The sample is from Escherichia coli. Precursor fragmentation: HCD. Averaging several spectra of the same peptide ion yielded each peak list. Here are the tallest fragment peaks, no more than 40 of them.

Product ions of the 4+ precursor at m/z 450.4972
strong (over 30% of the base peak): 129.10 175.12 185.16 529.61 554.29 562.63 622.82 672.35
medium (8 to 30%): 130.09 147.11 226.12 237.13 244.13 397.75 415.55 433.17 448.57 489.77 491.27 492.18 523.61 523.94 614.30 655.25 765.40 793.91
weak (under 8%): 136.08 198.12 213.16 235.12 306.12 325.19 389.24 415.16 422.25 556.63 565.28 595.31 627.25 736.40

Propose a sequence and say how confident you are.
LVN[+0.9840]KVHEGRPHIQDR
Reliability: firm

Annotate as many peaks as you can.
[(622.82, "y10^2"), (529.61, "y13^3"), (672.35, "y11^2"), (185.16, "a2"), (562.63, "y14^3"), (554.29, "y9^2"), (175.12, "y1"), (491.27, "y12^3"), (489.77, "y8^2"), (415.55, "y10^3"), (244.13, "internal N[+0.9840]K"), (448.57, "y11^3"), (793.91, "y13^2"), (765.40, "y6"), (614.30, "y10-NH3^2"), (237.13, "internal VH"), (736.40, "y12^2"), (213.16, "b2"), (235.12, "internal PH")]

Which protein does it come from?
Carbamoyl phosphate synthase large chain (carB, P00968), residues 990 to 1004.